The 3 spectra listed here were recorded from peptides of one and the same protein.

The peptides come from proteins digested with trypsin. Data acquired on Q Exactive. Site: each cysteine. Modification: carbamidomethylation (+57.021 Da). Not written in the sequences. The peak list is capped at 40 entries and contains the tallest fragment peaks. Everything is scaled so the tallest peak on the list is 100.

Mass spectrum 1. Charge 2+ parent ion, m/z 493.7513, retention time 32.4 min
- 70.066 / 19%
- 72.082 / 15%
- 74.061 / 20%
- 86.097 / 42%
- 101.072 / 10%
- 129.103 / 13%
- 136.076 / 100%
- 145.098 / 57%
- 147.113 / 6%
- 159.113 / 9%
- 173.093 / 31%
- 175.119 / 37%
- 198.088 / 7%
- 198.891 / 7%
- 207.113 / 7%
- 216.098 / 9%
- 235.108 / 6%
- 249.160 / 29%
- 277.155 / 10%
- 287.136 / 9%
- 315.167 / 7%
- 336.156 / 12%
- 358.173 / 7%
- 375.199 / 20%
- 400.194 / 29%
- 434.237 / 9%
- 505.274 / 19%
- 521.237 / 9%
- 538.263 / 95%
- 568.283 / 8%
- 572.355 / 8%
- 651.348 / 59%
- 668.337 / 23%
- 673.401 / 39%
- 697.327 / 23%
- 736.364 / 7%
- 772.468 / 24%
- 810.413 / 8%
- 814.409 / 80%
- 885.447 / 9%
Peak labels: y1 (175.119), y3 (375.199), y4 (538.263), y5 (651.348), y6 (814.409), y7 (885.447), b2 (173.093), b3 (336.156), y2-NH3 (287.136), y3-NH3 (358.173), y4-NH3 (521.237), a1 (74.061), a2 (145.098), int. AY-CO (207.113), int. AY (235.108), int. YI-CO (249.160), int. YI (277.155), immonium L/I (86.097), immonium Y (136.076)
Best hit: TAYIYAER
Posterior probability: 99%
Likely co-fragmented peptide: NTVTNAVLR, charge 2, m/z 494.28; its peaks: b2 (216.098), b3 (315.167), y5 (572.355), y6 (673.401), y7 (772.468)

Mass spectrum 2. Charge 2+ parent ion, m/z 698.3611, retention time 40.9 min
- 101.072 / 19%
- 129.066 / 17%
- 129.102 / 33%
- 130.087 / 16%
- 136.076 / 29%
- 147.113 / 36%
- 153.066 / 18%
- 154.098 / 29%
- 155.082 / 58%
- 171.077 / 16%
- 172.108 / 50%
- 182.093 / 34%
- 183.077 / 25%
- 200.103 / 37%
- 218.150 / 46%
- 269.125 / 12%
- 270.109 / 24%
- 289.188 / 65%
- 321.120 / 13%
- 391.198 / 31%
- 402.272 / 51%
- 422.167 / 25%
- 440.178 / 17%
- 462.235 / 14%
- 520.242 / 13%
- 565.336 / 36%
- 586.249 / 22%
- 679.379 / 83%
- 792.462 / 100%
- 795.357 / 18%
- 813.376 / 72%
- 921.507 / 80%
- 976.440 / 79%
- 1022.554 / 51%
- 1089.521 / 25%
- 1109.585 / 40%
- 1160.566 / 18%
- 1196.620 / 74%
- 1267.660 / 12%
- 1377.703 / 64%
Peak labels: y1 (147.113), y2 (218.150), y3 (289.188), y4 (402.272), y5 (565.336), y6 (679.379), y7 (792.462), y8 (921.507), y9 (1022.554), y10 (1109.585), y11 (1196.620), y12 (1267.660), b2 (200.103), y1-H2O (129.102), y1-NH3 (130.087), b2-H2O (182.093), b2-NH3 (183.077), b3-H2O (269.125), b3-NH3 (270.109), b6-H2O (586.249), b8-H2O (813.376), b9-H2O (976.440), b10-H2O (1089.521), b11-H2O (1160.566), a1 (101.072), a2 (172.108), int. LNY (391.198), int. NYLA (462.235), int. ELNY (520.242), immonium Y (136.076)
Best hit: QASSTELNYLAAK
Posterior probability: 99%

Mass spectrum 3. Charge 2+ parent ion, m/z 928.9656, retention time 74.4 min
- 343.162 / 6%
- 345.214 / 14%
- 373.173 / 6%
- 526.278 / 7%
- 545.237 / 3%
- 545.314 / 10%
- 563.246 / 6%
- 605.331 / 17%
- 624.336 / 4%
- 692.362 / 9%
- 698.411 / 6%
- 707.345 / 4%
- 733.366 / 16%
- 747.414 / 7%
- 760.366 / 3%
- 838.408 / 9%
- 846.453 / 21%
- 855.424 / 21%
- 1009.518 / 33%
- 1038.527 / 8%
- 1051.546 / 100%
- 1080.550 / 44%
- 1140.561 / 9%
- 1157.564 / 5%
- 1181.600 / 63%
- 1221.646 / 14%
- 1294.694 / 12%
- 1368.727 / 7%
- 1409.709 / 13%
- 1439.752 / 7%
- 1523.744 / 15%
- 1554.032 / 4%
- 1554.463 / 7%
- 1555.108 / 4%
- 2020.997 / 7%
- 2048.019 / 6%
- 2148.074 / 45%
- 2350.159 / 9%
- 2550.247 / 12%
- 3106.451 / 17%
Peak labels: y6 (733.366), y7 (846.453), y8 (1009.518), y9 (1080.550), y10 (1181.600), y11 (1294.694), y12 (1409.709), y13 (1523.744), b5 (563.246), b5-H2O (545.237), int. IND (343.162)
Best hit: YGINDLTAYLNNNMIK
Posterior probability: 99%

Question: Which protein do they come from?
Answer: Tetratricopeptide repeat protein (FUT82_11740, A0A0B7H223, Treponema phagedenis).

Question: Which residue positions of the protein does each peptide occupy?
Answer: YGINDLTAYLNNNMIK (579-594), QASSTELNYLAAK (603-615), TAYIYAER (620-627).

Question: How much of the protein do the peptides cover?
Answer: Coverage = 37/685 residues = 5%.